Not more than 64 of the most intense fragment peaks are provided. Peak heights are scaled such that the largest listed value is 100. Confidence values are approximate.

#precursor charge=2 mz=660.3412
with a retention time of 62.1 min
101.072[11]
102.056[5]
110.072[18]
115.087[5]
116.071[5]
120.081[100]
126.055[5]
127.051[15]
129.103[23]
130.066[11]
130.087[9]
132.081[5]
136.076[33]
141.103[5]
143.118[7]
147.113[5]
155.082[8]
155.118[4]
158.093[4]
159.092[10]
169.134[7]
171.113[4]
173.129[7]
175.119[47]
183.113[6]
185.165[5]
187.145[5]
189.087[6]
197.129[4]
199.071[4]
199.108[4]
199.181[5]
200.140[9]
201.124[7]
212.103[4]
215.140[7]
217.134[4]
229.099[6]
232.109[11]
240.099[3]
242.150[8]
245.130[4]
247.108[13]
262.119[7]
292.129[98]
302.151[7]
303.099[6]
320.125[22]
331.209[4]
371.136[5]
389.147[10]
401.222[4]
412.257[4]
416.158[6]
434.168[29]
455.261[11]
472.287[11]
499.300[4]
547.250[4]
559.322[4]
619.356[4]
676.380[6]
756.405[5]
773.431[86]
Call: D[+57.0215]FNIPGFPTVR, 0.40; [+57.0215]-DFNIPGFPTVR, 0.30
Localization is not certain.
Neutral mass: 1318.668 Da
Explained peaks (first sequence): 120.081: immonium F; 155.082: int(PG); 158.093: y1-NH3; 171.113: int(PT-CO); 173.129: int(TV-CO); 175.119: y1; 183.113: int(TV-H2O); 199.108: int(PT); 201.124: int(TV); 217.134: int(FP-CO); 245.130: int(FP); 262.119: int(FN); 292.129: a2; 302.151: int(PGF); 320.125: b2; 416.158: b3-H2O; 434.168: b3; 455.261: y4-NH3; 472.287: y4; 547.250: b4; 619.356: y5; 676.380: y6; 756.405: y7-NH3; 773.431: y7

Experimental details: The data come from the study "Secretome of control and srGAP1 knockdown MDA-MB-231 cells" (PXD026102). Organism of origin: Homo sapiens. Conditioned medium collected after 48 h, concentrated and buffer-exchanged, then TCA/acetone precipitated, reduced, alkylated and trypsin digested, with C18 desalting; nanoLC C18 120-min gradient, Q Exactive HF, data-dependent top-20 HCD. Conditions of this sample: strain: MDA-MB-231; material: conditioned medium (secretome); health: breast cancer; time: 48 h conditioning. Proteins were cut into peptides with trypsin. Note that the instrument was Q Exactive HF.